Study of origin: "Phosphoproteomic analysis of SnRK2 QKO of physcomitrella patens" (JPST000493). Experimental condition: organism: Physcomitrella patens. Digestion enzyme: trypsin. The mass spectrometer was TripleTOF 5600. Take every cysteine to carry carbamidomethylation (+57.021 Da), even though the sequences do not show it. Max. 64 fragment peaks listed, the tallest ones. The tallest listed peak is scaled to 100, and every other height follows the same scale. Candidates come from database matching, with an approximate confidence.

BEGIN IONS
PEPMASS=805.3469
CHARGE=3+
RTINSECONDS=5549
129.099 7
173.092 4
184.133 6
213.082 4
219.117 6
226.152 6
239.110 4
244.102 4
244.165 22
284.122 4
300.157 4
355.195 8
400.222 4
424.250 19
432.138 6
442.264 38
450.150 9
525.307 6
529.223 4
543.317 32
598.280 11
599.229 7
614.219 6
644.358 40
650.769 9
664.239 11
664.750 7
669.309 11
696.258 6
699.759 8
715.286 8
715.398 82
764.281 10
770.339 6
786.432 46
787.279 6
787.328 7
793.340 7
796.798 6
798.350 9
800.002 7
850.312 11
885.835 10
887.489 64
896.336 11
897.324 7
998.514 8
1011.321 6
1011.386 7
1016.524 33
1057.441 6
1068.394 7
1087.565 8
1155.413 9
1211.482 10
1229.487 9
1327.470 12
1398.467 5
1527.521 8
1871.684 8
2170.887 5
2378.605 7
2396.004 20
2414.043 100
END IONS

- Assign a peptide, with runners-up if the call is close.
  1) AKAES(ph)EAEDGSGDAETAATTPTPK (confident)

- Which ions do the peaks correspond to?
  int(TA) 173.092, y2 244.165, int(TTP) 300.157, b4 400.222, y4-H2O 424.250, y4 442.264, y5-H2O 525.307, b11-H3PO4++ 529.223, y5 543.317, b6-H3PO4 598.280, y6 644.358, b14-H3PO4++ 650.769, b13++ 664.239, b7-H3PO4 669.309, b6 696.258, b14++ 699.759, b15-H3PO4++ 715.286, y7 715.398, b15++ 764.281, y8 786.432, b8-H3PO4 798.350, b17++ 850.312, b18++ 885.835, y9 887.489, b8 896.336, y10-H2O 998.514, b9 1011.386, y10 1016.524, b11-H3PO4 1057.441, b10 1068.394, y11 1087.565, b11 1155.413, b13-H3PO4 1229.487, b13 1327.470, b15 1527.521, b19 1871.684, b22 2170.887